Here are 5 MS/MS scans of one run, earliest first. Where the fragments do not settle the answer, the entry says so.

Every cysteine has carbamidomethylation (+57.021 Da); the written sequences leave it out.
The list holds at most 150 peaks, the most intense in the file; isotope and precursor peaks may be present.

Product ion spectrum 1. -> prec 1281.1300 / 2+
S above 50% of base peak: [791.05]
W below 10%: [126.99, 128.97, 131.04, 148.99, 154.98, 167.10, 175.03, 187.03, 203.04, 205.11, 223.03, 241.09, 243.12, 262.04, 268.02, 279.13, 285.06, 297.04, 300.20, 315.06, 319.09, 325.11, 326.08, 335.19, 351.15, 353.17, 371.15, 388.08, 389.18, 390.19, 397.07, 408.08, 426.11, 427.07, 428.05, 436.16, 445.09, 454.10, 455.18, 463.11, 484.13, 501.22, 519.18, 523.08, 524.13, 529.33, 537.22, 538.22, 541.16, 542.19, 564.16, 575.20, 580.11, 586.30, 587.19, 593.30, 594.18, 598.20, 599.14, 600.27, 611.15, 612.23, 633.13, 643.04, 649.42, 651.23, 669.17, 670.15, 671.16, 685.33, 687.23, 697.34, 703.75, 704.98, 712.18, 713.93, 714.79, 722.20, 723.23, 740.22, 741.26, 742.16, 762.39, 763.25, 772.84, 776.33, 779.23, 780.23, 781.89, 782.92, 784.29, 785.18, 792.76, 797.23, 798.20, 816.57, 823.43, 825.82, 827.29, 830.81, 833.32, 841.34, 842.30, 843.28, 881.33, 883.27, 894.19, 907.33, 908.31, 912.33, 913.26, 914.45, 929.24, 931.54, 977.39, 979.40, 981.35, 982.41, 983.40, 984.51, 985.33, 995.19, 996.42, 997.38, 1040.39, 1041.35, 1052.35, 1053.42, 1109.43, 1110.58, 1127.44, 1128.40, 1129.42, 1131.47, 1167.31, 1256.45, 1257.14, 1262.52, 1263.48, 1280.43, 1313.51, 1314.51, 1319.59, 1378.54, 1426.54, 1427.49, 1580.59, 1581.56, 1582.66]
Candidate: unidentified

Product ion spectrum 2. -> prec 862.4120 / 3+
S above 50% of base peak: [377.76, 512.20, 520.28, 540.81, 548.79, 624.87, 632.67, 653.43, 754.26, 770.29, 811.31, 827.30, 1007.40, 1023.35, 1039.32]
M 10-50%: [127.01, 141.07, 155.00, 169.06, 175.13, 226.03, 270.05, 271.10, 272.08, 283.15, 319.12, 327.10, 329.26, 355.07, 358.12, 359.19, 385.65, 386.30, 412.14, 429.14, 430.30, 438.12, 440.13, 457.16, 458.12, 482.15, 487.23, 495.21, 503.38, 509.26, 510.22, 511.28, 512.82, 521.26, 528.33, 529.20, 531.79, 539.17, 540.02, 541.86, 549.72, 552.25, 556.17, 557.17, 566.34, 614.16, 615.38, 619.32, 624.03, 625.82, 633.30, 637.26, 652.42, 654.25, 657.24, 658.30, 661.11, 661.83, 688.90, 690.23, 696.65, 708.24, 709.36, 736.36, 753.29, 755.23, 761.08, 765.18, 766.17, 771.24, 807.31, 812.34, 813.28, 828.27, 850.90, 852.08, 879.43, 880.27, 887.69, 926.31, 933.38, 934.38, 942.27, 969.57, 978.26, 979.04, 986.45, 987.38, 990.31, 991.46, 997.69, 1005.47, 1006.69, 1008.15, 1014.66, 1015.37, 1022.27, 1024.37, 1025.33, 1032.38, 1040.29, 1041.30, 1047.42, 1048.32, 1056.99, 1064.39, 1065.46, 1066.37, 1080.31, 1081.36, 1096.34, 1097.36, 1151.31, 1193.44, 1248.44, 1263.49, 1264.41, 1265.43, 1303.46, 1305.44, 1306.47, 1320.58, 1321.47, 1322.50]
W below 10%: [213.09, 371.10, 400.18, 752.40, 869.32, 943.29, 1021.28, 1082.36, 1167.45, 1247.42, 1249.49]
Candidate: GDNDSHQGDLEPILEASVLSSHHK
Certainty: 0.80
Other contenders: none
Annotated peaks: 155.00: b2-18, 377.76: b7^2, 520.28: b10^2, 633.30: b12^2, 661.11: y12^2, 708.24: y6, 754.26: b7, 755.23: b7 M+1, 807.31: y7, 811.31: b8, 812.34: b8 M+1, 926.31: b9, 1039.32: b10 or b20^2, 1264.41: y23^2, 1320.58: y12

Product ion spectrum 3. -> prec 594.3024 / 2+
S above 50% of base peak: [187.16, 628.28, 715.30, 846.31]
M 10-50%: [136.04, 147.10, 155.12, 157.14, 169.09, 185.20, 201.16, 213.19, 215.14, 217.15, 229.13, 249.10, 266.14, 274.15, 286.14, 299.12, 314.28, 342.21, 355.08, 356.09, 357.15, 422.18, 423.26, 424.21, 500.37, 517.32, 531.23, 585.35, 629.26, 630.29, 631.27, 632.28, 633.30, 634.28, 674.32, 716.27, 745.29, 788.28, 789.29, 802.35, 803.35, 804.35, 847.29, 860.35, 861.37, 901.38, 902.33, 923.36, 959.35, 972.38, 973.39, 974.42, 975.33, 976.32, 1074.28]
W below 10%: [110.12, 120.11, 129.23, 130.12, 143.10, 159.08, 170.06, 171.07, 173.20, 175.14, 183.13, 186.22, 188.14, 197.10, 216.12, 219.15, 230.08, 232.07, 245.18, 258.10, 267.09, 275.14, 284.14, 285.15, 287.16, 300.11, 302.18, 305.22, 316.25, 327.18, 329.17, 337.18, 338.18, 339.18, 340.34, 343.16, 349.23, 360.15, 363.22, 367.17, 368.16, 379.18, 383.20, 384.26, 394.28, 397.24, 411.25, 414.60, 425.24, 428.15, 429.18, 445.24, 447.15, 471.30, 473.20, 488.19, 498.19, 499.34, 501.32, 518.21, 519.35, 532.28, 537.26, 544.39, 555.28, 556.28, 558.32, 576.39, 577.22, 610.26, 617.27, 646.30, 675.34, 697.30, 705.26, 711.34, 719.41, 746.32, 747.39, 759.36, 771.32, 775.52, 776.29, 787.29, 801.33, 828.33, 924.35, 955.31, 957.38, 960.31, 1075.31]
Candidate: LDLMSPPESAK
Certainty: 0.99
Other contenders: none
Molecular formula: C51H86N12O18S | Theoretical neutral mass: 1186.5904 Da | Bond coverage: 7 of 10 | Protein: Proton-coupled amino acid transporter 2 (SLC36A2, Q495M3) | Residues the ladder does not order: L1-D2, P7-E8, S9-A10
Annotated peaks: 147.10: y1, 201.16: a2 or y2-17, 229.13: b2, 266.14: y5^2, 305.22: y3, 342.21: b3, 445.24: a4, 473.20: b4, 531.23: y5, 585.35: parent-18^2, 610.26: y6-18, 628.28: y6, 629.26: y6 M+1, 697.30: y7-18, 715.30: y7, 716.27: y7 M+1, 828.33: y8-18, 846.31: y8, 847.29: y8 M+1, 959.35: y9, 960.31: y9 M+1

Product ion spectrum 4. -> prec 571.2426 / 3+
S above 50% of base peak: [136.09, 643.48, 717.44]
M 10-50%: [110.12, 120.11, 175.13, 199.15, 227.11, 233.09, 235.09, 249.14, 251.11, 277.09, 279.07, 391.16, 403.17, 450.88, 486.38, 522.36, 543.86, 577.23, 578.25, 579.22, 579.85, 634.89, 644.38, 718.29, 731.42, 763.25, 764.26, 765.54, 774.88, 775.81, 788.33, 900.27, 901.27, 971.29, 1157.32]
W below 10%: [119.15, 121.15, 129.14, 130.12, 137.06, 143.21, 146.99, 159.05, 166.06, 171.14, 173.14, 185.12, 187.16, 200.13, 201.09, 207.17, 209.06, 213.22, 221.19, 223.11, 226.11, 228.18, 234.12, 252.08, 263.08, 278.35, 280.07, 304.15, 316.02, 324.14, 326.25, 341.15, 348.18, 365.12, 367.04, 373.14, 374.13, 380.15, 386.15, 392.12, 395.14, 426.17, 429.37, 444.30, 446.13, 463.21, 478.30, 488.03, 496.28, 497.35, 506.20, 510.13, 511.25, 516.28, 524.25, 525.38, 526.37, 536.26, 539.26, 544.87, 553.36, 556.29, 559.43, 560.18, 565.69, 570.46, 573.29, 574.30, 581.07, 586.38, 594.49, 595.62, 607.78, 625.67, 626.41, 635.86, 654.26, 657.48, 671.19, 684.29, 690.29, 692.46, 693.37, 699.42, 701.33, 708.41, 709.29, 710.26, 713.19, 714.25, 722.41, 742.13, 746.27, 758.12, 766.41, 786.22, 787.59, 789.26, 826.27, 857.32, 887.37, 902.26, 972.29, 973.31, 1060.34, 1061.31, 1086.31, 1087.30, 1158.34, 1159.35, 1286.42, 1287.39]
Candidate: YDFEADAHWWSER
Certainty: 0.99
Other contenders: none
Molecular formula: C79H98N20O24 | Theoretical neutral mass: 1710.7063 Da | Bond coverage: 12 of 12 | Protein: Ammonium transporter Rh type C (RHCG, Q9UBD6) | Residues the ladder does not order: none
Annotated peaks: 110.12: H immonium, 120.11: F immonium, 136.09: Y immonium, 159.05: W immonium, 175.13: y1, 251.11: a2, 279.07: b2, 304.15: y2, 391.16: y3, 426.17: b3, 450.88: y6^2, 486.38: y7^2, 543.86: y8^2, 577.23: y4, 578.25: y4 M+1, 579.22: y9^2, 634.89: y10-18^2, 643.48: y10^2, 717.44: y11^2, 763.25: y5, 764.26: y5 M+1, 774.88: y12^2, 900.27: y6, 901.27: y6 M+1, 971.29: y7, 972.29: y7 M+1, 1086.31: y8, 1087.30: y8 M+1, 1286.42: y10, 1287.39: y10 M+1

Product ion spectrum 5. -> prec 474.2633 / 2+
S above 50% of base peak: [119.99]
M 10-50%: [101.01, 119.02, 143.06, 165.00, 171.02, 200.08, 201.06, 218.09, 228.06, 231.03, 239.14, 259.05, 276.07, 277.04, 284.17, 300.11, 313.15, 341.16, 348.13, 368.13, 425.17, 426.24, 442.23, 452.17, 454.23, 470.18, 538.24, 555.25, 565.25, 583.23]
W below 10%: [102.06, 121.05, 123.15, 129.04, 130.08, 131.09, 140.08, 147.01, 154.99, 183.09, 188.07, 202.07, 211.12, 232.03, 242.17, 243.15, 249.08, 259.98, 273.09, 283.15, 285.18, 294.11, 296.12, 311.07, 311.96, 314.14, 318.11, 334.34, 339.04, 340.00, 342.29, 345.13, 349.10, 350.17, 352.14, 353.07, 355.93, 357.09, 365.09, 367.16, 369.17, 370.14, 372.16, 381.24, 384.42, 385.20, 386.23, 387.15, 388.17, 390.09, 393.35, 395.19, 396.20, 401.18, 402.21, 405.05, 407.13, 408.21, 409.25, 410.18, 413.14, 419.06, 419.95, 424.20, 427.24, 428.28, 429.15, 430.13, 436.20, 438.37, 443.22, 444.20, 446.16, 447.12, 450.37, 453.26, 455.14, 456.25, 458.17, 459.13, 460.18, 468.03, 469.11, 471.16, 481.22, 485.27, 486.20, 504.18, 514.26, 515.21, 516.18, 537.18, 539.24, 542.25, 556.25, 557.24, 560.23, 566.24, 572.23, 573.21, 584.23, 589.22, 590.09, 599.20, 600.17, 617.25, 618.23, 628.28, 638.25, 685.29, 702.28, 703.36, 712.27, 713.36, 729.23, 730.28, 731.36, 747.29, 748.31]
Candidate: LGLGLEFQA
Certainty: 0.85
Other contenders: none
Molecular formula: C44H70N10O13 | Theoretical neutral mass: 946.5124 Da | Bond coverage: 6 of 8 | Protein: Non-selective voltage-gated ion channel VDAC1 (VDAC1, P21796) | Residues the ladder does not order: L1-G2, Q8-A9
Annotated peaks: 119.99: F immonium, 143.06: a2, 171.02: b2, 200.08: y2-18, 201.06: y2-17, 218.09: y2, 284.17: b3, 313.15: a4, 341.16: b4, 348.13: y3-17, 365.09: y3, 426.24: a5, 436.20: b5-18, 454.23: b5, 455.14: b5 M+1, 555.25: a6, 565.25: b6-18, 566.24: b6-18 M+1, 583.23: b6, 584.23: b6 M+1

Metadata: The sample was obtained from Homo sapiens. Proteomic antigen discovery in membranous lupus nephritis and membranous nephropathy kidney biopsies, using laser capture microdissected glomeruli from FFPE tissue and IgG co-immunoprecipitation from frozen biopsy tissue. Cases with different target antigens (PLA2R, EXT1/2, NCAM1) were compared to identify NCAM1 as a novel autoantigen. Conditions of this sample: material: frozen kidney biopsy tissue; extract: IgG co-immunoprecipitation (protein G beads). The digesting enzyme was trypsin. The spectra were recorded on Orbitrap Fusion Lumos. Low-resolution MS/MS; allow 0.5 m/z on fragment masses.